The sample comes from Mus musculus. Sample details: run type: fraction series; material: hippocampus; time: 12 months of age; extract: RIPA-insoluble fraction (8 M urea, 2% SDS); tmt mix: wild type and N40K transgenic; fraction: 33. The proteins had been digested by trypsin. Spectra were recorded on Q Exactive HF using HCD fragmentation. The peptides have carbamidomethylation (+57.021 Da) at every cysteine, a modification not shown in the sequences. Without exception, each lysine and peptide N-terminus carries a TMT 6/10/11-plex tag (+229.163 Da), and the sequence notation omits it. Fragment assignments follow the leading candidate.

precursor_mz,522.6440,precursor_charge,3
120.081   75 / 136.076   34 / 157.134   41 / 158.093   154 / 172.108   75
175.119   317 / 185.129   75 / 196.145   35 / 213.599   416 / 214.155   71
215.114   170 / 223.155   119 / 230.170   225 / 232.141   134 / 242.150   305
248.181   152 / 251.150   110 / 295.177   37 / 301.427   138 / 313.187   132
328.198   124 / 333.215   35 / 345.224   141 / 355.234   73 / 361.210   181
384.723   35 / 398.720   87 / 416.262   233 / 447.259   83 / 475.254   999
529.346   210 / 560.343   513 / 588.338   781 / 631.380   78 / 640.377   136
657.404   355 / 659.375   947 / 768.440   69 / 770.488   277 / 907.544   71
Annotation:
175.119: y1
232.141: y2
345.224: y3
416.262: y4
529.346: y5
657.404: y6
770.488: y7
907.544: y8
361.210: b1
475.254: b2
588.338: b3
659.375: b4
398.720: b5 2+
158.093: y1-NH3
215.114: y2-NH3
328.198: y3-NH3
640.377: y6-NH3
333.215: a1
447.259: a2
560.343: a3
631.380: a4
157.134: internal IA-CO
185.129: internal IA
214.155: internal LQ-CO
223.155: internal HL-CO
242.150: internal LQ
251.150: internal HL
313.187: internal QLA
355.234: internal LQL
230.170: whole tag
Suggested sequence: MNIAHLQLALGR
Confidence: 99%
Molecular formula: C66[13C]4H121N20[15N]O17S | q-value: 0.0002 | Protein: G-protein-signaling modulator 1 (Gpsm1, Q6IR34)